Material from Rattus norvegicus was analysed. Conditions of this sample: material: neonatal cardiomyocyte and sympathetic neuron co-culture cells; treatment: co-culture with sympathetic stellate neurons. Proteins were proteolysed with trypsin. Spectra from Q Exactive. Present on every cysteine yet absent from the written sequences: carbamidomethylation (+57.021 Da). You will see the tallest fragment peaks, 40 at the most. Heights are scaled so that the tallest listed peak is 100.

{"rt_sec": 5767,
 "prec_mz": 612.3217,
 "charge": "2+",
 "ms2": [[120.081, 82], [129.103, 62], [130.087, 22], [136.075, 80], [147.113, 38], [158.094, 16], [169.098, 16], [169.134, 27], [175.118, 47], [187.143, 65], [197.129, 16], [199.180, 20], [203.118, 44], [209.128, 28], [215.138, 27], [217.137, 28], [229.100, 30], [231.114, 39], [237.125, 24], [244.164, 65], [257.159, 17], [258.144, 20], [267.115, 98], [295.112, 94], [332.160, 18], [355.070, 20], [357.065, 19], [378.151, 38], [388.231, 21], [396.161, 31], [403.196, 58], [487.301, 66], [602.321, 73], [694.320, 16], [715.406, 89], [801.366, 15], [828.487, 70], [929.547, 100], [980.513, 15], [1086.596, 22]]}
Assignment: M[+15.9949]FTLLDVVNR [90%]
Calculated monoisotopic mass: 1222.6380 Da | Bond coverage: 7 of 9 | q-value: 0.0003 | Residues the ladder does not order: M1-F2, V8-N9
Fragment assignments:
120.081  imm. F
158.094  y1-NH3
175.118  y1
187.143  internal TL-CO
197.129  internal TL-H2O
215.138  internal TL
231.114  b2-CH4SO
267.115  a2
295.112  b2
332.160  b3-CH4SO
378.151  b3-H2O
388.231  y3
396.161  b3
487.301  y4
602.321  y5
715.406  y6
828.487  y7
929.547  y8